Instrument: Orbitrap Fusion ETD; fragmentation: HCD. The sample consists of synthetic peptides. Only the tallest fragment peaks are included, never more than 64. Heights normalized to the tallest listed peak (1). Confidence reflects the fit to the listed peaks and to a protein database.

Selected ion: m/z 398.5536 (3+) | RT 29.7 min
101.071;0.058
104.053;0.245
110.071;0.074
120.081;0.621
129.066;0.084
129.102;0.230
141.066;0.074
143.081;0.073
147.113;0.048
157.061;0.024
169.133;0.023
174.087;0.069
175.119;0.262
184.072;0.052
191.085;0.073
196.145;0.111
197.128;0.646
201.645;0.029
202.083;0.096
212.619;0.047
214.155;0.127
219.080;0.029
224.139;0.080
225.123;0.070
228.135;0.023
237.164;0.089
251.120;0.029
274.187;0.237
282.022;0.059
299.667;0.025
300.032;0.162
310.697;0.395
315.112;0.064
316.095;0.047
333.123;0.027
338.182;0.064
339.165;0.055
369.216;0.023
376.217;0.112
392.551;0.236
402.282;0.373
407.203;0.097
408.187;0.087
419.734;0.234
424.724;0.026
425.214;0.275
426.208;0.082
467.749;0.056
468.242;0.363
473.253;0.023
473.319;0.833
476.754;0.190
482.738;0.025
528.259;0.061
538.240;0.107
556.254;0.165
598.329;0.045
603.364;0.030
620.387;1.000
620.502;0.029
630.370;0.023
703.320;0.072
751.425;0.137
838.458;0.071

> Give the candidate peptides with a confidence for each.
QLNSMFAKVR (99%)

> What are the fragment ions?
101.07 [a1], 104.05 [imm(M)], 120.08 [imm(F)], 174.09 [NS-CO internal], 175.12 [y1], 184.07 [NS-H2O internal], 191.09 [SM-CO internal], 201.65 [y3^2], 202.08 [NS internal], 214.16 [a2], 219.08 [SM internal], 224.14 [b2-H2O], 225.12 [b2-NH3], 228.14 [LN internal], 237.16 [y4^2], 274.19 [y2], 310.70 [y5^2], 315.11 [NSM-H2O internal], 333.12 [NSM internal], 338.18 [b3-H2O], 339.17 [b3-NH3], 376.22 [y6^2], 392.55 [parent-H2O^3], 402.28 [y3], 419.73 [y7^2], 425.21 [b4-H2O], 467.75 [y8-H2O^2], 468.24 [y8-NH3^2], 473.32 [y4], 476.75 [y8^2], 556.25 [b5-H2O], 603.36 [y5-NH3], 620.39 [y5], 703.32 [b6-H2O], 751.43 [y6], 838.46 [y7]

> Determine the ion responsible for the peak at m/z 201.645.
m/z 201.645 represents y3^2, namely the last 3 residues (KVR), charge 2+.

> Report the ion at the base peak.
m/z: 620.387 | Ion: y5 | Description: the last 5 residues (FAKVR), charge 1+

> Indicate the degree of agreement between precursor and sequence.
The calculated m/z equals 398.5535; accordingly, the error equals +0.3 ppm.

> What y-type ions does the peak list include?
y1, y2, y3, y4, y5, y6, y7 and y8.